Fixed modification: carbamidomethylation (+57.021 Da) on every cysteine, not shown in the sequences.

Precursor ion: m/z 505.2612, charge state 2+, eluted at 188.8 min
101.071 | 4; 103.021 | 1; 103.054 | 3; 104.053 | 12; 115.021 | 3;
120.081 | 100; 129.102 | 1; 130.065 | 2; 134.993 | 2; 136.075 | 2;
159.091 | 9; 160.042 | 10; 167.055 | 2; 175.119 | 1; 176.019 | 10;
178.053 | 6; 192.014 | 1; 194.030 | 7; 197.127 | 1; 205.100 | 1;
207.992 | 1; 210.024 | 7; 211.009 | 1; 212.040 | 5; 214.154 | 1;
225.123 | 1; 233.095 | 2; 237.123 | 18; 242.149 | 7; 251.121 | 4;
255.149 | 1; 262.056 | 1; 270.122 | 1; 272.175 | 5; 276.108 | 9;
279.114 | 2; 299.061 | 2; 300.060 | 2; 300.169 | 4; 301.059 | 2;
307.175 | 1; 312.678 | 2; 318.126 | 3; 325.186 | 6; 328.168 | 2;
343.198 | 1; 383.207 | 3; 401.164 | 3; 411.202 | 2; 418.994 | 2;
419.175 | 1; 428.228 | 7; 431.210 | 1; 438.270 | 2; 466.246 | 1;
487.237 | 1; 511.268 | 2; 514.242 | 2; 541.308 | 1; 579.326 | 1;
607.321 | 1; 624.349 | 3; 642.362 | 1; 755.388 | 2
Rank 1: WLQLTMFA
Confidence: firm
Alternatives: none in contention
Mods: none | Molecular formula: C49H72N10O11S | Error: -2.4 ppm | Backbone bonds with an ion: 5 of 7
Assigned peaks:
101.071 | 4 (immonium Q); 103.021 | 1 (?); 103.054 | 3 (?); 104.053 | 12 (immonium M); 115.021 | 3 (?);
120.081 | 100 (immonium F); 129.102 | 1 (?); 130.065 | 2 (?); 134.993 | 2 (?); 136.075 | 2 (?);
159.091 | 9 (immonium W); 160.042 | 10 (?); 167.055 | 2 (?); 175.119 | 1 (?); 176.019 | 10 (?);
178.053 | 6 (?); 192.014 | 1 (?); 194.030 | 7 (?); 197.127 | 1 (?); 205.100 | 1 (internal TM-CO);
207.992 | 1 (?); 210.024 | 7 (?); 211.009 | 1 (?); 212.040 | 5 (?); 214.154 | 1 (internal LQ-CO);
225.123 | 1 (?); 233.095 | 2 (internal TM); 237.123 | 18 (y2); 242.149 | 7 (internal LQ); 251.121 | 4 (internal MF-CO);
255.149 | 1 (?); 262.056 | 1 (?); 270.122 | 1 (?); 272.175 | 5 (a2); 276.108 | 9 (?);
279.114 | 2 (internal MF); 299.061 | 2 (?); 300.060 | 2 (?); 300.169 | 4 (b2); 301.059 | 2 (?);
307.175 | 1 (?); 312.678 | 2 (?); 318.126 | 3 (?); 325.186 | 6 (internal QLT-H2O); 328.168 | 2 (?);
343.198 | 1 (internal QLT); 383.207 | 3 (?); 401.164 | 3 (?); 411.202 | 2 (b3-NH3); 418.994 | 2 (?);
419.175 | 1 (?); 428.228 | 7 (b3); 431.210 | 1 (?); 438.270 | 2 (?); 466.246 | 1 (?);
487.237 | 1 (?); 511.268 | 2 (?); 514.242 | 2 (?); 541.308 | 1 (b4); 579.326 | 1 (?);
607.321 | 1 (?); 624.349 | 3 (b5-H2O); 642.362 | 1 (b5); 755.388 | 2 (b6-H2O)

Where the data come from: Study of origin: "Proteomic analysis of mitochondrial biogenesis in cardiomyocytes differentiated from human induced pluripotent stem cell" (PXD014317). Organisms in this study: Homo sapiens and Mus musculus. Recorded for this sample: material: iPSC-derived cardiomyocytes; time: day 13 of differentiation; extract: mitochondria-enriched protein extract. Cleaved with trypsin. The instrument was Q Exactive.